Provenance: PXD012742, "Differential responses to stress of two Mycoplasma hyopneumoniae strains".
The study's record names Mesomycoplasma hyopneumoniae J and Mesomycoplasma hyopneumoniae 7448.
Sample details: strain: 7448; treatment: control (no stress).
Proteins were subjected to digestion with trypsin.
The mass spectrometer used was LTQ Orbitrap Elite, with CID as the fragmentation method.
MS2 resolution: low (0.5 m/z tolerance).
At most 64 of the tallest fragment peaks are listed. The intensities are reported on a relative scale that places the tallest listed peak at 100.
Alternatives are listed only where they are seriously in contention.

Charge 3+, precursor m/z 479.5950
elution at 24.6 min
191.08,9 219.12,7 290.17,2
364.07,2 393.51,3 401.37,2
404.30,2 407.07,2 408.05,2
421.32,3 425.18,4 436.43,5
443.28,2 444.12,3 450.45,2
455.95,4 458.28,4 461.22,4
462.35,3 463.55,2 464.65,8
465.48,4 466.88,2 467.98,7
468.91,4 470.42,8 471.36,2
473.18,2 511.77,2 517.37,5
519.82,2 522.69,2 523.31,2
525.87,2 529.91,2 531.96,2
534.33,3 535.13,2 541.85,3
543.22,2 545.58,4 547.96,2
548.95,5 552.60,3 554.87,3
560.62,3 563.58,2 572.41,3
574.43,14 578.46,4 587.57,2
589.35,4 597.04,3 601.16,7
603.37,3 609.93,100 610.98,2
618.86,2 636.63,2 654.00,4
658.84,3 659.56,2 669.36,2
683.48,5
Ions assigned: [(578.46, "y5"), (574.43, "y10(2+)"), (609.93, "y11(2+) +A"), (219.12, "b2 +AF"), (290.17, "b3 +A"), (191.08, "a2")]
ID: AFANALRDQGVKF [99%]
Modifications: none; Elemental formula: C65H101N19O18; Calculated monoisotopic mass: 1435.7572 Da; Matched intensity: 44%; Cleavages seen: 3 of 12; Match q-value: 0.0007; Source protein: Large ribosomal subunit protein uL18 (rplR, Q4AAF6); Protein positions: 109-121; Order not shown by the fragments: A1-F2, N4-D8, Q9-F13